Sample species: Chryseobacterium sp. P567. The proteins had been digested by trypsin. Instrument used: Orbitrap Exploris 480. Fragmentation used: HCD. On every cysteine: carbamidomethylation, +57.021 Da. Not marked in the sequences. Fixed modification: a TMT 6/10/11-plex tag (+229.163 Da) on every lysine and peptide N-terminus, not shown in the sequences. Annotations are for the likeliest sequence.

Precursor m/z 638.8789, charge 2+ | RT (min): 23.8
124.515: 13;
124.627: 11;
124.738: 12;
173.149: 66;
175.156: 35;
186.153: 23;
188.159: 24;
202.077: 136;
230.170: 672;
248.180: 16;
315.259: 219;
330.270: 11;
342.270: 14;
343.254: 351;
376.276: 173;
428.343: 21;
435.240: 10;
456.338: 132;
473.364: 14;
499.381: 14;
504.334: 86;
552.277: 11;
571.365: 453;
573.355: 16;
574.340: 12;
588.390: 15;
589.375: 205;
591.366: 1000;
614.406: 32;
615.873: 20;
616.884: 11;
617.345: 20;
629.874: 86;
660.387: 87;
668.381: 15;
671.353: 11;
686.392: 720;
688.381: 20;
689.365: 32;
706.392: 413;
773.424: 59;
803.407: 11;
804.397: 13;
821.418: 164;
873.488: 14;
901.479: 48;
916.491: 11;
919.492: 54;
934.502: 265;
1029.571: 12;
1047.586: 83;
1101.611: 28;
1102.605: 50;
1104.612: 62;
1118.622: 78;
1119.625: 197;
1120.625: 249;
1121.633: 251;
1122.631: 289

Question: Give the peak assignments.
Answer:
| m/z | ion |
|---|---|
| 376.28 | y1 +K |
| 504.33 | y2 +Q |
| 591.37 | y3 +S |
| 706.39 | y4 +N[Deamidated] |
| 821.42 | y5 +D |
| 934.50 | y6 +L |
| 343.25 | b1 +I |
| 456.34 | b2 +L |
| 571.37 | b3 +D |
| 686.39 | b4 +N[Deamidated] |
| 773.42 | b5 +S |
| 901.48 | b6 +Q |
| 573.36 | y3-H2O |
| 574.34 | y3-NH3 |
| 688.38 | y4-H2O |
| 689.37 | y4-NH3 |
| 803.41 | y5-H2O |
| 804.40 | y5-NH3 |
| 916.49 | y6-H2O |
| 668.38 | b4-H2O |
| 315.26 | a1 |
| 428.34 | a2 |
| 873.49 | a6 |
| 629.87 | parent-H2O 2+ |
| 230.17 | tag ion |

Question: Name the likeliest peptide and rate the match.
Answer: ILDN[Deamidated]SQK
Probability: 0.99
Other contenders: -

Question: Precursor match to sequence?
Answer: Calculated m/z: 638.8793; error: -0.6 ppm.

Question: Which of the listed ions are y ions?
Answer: y1, y2, y3, y4, y5 and y6.

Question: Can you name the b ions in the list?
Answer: b1, b2, b3, b4, b5 and b6.